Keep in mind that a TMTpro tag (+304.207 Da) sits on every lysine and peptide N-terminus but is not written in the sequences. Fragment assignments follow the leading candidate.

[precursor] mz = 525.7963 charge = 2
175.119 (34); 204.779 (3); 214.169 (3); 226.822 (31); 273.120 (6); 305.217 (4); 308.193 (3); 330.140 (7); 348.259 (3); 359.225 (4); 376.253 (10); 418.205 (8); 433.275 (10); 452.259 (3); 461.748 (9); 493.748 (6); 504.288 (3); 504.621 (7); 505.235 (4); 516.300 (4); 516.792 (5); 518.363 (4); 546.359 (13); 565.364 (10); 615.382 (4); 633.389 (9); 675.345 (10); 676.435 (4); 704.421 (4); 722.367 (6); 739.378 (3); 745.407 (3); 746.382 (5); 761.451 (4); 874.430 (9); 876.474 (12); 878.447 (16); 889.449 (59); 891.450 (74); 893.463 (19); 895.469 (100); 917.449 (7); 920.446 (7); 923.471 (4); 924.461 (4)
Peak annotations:
175.119: y1
273.120: y2-NH3
305.217: tag ion
330.140: y3-NH3
348.259: a1
376.253: b1
418.205: y4
433.275: b2
505.235: y5
516.792: p-H2O++
518.363: a3
546.359: b3
615.382: b4-H2O
633.389: b4
675.345: y7
676.435: a5
704.421: b5
761.451: b6
876.474: b7
Match: AGISAGDR
Chance of being right: 0.50
Could also be: AGLSAGDR (0.50)
I/L variants: identical fragment masses.

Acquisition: Digestion protease: trypsin. The experiment used Orbitrap Fusion Lumos as its mass spectrometer.